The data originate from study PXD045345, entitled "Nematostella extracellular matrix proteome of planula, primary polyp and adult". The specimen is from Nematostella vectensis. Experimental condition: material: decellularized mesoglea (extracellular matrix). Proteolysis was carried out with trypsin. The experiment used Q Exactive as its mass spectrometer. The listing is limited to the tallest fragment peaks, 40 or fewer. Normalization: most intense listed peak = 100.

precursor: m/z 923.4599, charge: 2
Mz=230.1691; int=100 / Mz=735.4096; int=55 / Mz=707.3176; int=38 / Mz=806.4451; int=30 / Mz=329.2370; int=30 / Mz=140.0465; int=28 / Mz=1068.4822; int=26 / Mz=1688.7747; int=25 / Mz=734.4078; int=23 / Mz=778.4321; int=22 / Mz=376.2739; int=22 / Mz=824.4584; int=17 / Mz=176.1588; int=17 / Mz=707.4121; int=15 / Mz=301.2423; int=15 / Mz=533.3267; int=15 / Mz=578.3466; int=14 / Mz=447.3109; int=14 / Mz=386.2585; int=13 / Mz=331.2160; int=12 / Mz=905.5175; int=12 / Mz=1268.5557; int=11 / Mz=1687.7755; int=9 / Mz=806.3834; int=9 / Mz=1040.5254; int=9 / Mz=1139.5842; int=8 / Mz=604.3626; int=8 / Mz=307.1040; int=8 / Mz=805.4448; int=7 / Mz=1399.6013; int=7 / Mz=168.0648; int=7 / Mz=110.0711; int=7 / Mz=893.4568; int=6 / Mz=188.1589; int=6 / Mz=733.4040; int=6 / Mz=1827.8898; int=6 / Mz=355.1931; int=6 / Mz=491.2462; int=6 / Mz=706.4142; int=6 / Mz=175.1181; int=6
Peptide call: (+229.16)-TC(+57.02)TDVFDAEMAK(+229.16)
Est. probability: 99%
Other possibilities: -
Chemical formula: C73[13C]8H130N16[15N]2O26S2; Mass error: -0.1 ppm; Matched intensity: 45%; From protein: Methyltransferase domain-containing protein (NEMVEDRAFT_v1g240279, A7RRY0); Organism: Nematostella vectensis; Measured neutral mass: 1844.905 Da; Residues the ladder does not order: T3-D4, A8-E9
Explained peaks:
Mz=230.1691; int=100; id=whole tag / Mz=735.4096; int=55; id=? / Mz=707.3176; int=38; id=b4 / Mz=806.4451; int=30; id=? / Mz=329.2370; int=30; id=? / Mz=140.0465; int=28; id=? / Mz=1068.4822; int=26; id=b7 / Mz=1688.7747; int=25; id=? / Mz=734.4078; int=23; id=? / Mz=778.4321; int=22; id=y5 / Mz=376.2739; int=22; id=y1 / Mz=824.4584; int=17; id=? / Mz=176.1588; int=17; id=? / Mz=707.4121; int=15; id=? / Mz=301.2423; int=15; id=? / Mz=533.3267; int=15; id=? / Mz=578.3466; int=14; id=y3 / Mz=447.3109; int=14; id=y2 / Mz=386.2585; int=13; id=? / Mz=331.2160; int=12; id=b1 / Mz=905.5175; int=12; id=? / Mz=1268.5557; int=11; id=b9 / Mz=1687.7755; int=9; id=? / Mz=806.3834; int=9; id=b5 / Mz=1040.5254; int=9; id=y7 / Mz=1139.5842; int=8; id=y8 / Mz=604.3626; int=8; id=? / Mz=307.1040; int=8; id=? / Mz=805.4448; int=7; id=? / Mz=1399.6013; int=7; id=b10 / Mz=168.0648; int=7; id=? / Mz=110.0711; int=7; id=? / Mz=893.4568; int=6; id=y6 / Mz=188.1589; int=6; id=? / Mz=733.4040; int=6; id=? / Mz=1827.8898; int=6; id=? / Mz=355.1931; int=6; id=? / Mz=491.2462; int=6; id=b2 / Mz=706.4142; int=6; id=? / Mz=175.1181; int=6; id=?